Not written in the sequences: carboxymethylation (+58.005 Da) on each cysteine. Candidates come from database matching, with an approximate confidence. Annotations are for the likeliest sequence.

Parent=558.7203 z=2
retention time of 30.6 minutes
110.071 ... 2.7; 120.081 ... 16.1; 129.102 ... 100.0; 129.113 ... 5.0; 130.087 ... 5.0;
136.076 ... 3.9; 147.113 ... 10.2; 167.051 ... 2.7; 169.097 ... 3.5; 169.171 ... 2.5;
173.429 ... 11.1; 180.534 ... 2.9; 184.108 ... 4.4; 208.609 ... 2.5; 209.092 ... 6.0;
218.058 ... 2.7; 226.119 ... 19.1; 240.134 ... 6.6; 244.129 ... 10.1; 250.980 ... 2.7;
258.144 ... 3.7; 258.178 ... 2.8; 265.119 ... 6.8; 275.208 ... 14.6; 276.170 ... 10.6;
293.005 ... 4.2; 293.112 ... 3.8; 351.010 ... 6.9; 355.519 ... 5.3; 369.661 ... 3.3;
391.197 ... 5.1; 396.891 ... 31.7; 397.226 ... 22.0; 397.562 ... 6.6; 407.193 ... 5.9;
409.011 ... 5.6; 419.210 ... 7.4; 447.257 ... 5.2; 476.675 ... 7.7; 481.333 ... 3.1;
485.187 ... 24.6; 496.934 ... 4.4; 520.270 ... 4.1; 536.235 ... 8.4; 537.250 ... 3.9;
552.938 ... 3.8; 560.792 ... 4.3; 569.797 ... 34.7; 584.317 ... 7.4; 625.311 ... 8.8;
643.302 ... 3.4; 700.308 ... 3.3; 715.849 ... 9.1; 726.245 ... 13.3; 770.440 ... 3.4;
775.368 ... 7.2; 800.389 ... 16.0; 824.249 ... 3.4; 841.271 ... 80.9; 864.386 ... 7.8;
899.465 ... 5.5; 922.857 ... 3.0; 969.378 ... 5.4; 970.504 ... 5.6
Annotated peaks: [(147.113, "y1 +K"), (726.245, "y5"), (969.378, "y7 +KD"), (485.187, "y7++"), (276.170, "b2 +FK"), (391.197, "b3 +D"), (841.271, "b6 +CCQ"), (129.102, "y1-H2O"), (130.087, "y1-NH3"), (258.144, "y2-H2O"), (476.675, "y7-NH3++"), (824.249, "b6-NH3"), (120.081, "imm. F")]
Match: FKDCCQEK
Confidence in the match: 0.90
Mods: only the fixed ones
Molecular formula: C45H69N11O18S2
Matched intensity: 44%
Protein match: Vitamin D-binding protein (GC, Q3MHN5)
Protein's organism: Bos taurus
Measured neutral mass: 1115.426 Da
Residues whose order the peaks leave open: C4-Q6

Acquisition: The sample originates from Mus musculus. The study characterises large non-lytic cellular fragments, termed motile vesicles (MoVes), released by migrating cancer cells, and asks whether they carry genomic DNA and distinct proteins. Vesicle proteins isolated from the conditioned medium of mouse 4T1 breast cancer cells were profiled by LC-MS/MS. Only one run is deposited here, so no comparisons are supported. For digestion, trypsin was used. Mass spectrometer: Orbitrap Fusion.